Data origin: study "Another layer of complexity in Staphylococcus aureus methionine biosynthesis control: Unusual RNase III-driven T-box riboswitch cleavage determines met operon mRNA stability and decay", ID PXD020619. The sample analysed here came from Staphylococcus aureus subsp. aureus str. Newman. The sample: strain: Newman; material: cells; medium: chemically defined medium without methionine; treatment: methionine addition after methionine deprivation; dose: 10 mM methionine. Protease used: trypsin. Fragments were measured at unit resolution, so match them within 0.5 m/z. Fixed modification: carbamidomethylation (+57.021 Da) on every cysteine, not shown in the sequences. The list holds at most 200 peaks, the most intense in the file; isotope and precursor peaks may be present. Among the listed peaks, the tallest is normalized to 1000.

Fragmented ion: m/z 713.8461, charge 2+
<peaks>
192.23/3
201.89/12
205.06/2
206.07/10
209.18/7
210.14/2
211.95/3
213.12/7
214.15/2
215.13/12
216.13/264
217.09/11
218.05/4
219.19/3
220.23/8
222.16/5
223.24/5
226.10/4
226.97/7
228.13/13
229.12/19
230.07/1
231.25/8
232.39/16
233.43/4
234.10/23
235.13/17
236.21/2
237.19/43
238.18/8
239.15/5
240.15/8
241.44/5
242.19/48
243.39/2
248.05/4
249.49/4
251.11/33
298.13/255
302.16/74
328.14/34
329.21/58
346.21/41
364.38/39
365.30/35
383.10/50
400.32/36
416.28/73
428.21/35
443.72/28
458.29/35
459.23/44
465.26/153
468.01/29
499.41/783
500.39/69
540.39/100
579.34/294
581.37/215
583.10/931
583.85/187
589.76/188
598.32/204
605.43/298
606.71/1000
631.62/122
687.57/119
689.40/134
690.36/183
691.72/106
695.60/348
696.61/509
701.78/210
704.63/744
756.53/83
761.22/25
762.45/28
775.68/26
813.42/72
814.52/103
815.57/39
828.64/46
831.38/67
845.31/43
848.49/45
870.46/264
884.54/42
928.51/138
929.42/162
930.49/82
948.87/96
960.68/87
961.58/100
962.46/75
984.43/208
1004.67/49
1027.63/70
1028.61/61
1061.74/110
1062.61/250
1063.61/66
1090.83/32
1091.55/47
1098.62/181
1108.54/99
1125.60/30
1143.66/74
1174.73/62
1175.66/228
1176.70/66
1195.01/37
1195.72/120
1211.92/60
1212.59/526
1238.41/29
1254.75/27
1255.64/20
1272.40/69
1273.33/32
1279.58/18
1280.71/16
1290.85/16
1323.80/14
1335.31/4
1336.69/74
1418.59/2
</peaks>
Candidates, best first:
1) TINNNYQNYFK[Label:13C(6)15N(2)] [99%]
Modified residues: a heavy SILAC label on K11; Formula: C58[13C]6H91N15[15N]2O20; Theoretical neutral mass: 1425.6768 Da; Protein match: Ribosomal RNA small subunit methyltransferase A (rsmA, A6QEE6); Residues: 240-250; Taxon: Staphylococcus aureus; Measured neutral mass: 1425.678 Da; Stretches of unproven order: T1-I2, Y6-Q7, F10-K11
Explained peaks:
606.71,y9^2+
704.63,prec-H2O^2+
1212.59,y9
579.34,y4
870.46,y6
984.43,y7
690.36,y5-NH3
1098.62,y8
465.26,y3
689.40,y5-H2O
1108.54,b9-NH3
962.46,b8
302.16,y2
831.38,b7-NH3
329.21,b3
848.49,b7
1125.60,b9